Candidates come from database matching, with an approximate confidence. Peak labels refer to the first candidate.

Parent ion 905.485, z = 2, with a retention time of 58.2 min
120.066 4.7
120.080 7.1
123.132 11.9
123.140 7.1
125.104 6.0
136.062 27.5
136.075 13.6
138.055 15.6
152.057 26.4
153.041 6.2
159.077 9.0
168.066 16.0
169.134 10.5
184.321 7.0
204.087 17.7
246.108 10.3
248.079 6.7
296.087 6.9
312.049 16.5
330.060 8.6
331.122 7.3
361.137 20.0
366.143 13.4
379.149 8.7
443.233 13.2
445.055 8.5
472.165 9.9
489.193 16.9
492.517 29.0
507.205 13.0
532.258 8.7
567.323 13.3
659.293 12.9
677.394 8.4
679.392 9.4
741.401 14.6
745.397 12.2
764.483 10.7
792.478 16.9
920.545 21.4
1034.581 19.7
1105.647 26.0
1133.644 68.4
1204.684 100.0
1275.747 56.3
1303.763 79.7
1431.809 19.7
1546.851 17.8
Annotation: 120.066 -> y1 +T, 379.149 -> y4 +DSG, 507.205 -> y5 +Q, 679.392 -> b5, 792.478 -> b6 +I, 920.545 -> b7 +Q, 1034.581 -> b8 +N, 1133.644 -> b9 +V, 567.323 -> b9(2+), 1204.684 -> b10 +A, 1303.763 -> b11 +V, 1431.809 -> b12 +Q, 1546.851 -> b13 +D, 159.077 -> y2-18, 246.108 -> y3-18, 361.137 -> y4-18, 489.193 -> y5-18, 659.293 -> y7-18, 764.483 -> a6, 1105.647 -> a9, 120.080 -> F immonium, 136.075 -> Y immonium
Hits:
1. VYRLFIQNVAVQDSGT | high
Modifications: none; Elemental formula: C81H128N22O25; Matched intensity: 58%; Cleavages seen: 10 of 15; Order taken from the database: V1-F5, S14-G15

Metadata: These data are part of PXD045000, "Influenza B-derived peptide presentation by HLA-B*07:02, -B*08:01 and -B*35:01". organism=Homo sapiens. Experimental condition: strain: C1R.B*35:01; material: B-lymphoblastoid cells; genotype: transfected with HLA-B*35:01; treatment: uninfected; extract: HLA class I peptides immunopurified with W6/32 antibody; fraction: pool 5. A protease was not used on the sample before the peptides were measured. For these measurements the instrument was Q Exactive.